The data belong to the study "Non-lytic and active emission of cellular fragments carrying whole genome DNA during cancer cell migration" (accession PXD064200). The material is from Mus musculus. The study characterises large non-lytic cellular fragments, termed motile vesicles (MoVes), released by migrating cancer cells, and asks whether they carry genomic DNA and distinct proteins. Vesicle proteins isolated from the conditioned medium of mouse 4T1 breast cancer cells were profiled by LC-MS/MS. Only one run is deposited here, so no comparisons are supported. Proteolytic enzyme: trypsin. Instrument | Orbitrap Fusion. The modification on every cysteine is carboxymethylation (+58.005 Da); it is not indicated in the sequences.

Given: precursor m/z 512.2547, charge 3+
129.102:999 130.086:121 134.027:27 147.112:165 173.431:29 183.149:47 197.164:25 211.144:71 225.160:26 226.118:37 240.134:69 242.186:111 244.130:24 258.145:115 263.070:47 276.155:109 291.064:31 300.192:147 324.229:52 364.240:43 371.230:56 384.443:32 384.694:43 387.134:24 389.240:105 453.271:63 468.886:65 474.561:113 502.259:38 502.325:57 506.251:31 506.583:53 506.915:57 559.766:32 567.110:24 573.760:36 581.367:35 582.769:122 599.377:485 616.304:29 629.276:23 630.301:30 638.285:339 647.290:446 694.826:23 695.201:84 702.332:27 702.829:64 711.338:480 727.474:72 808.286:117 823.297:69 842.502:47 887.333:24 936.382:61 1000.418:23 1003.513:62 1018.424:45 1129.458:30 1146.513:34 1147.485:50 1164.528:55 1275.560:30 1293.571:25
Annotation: y1 at 147.112; y2 at 276.155; y3 at 389.240; y4 at 502.325; y5 at 599.377; y5^2 at 300.192; y6 at 727.474; y6^2 at 364.240; y7 at 842.502; y8 at 1003.513; y8^2 at 502.259; y9 at 1164.528; y9^2 at 582.769; y10 at 1293.571; y10^2 at 647.290; y11^2 at 711.338; y11^3 at 474.561; b2 at 242.186; b3 at 371.230; b6 at 808.286; b7 at 936.382; b9 at 1146.513; b9^2 at 573.760; b10^2 at 630.301; b11^2 at 694.826; y1-H2O at 129.102; y1-NH3 at 130.086; y2-H2O at 258.145; y5-H2O at 581.367; y10-H2O at 1275.560; y10-H2O^2 at 638.285; y11-H2O^2 at 702.332; y11-NH3^2 at 702.829; b2-NH3 at 225.160; precursor-H2O^3 at 506.251; precursor-NH3^3 at 506.583; PL-CO internal at 183.149; PL internal at 211.144; DK internal at 244.130; EC-CO internal at 263.070; EC internal at 291.064; PLL internal at 324.229; PLLE internal at 453.271; ECCD internal at 567.110; precursor-NH3^3 13C at 506.915
Interpretation: LKECCDKPLLEK, high, 99%
PTMs: only the fixed ones; Calculated mass: 1533.7419 Da; Mass error: +0.3 ppm; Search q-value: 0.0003; Species: Bos taurus; Measured neutral mass: 1533.742 Da; Residues whose order the peaks leave open: none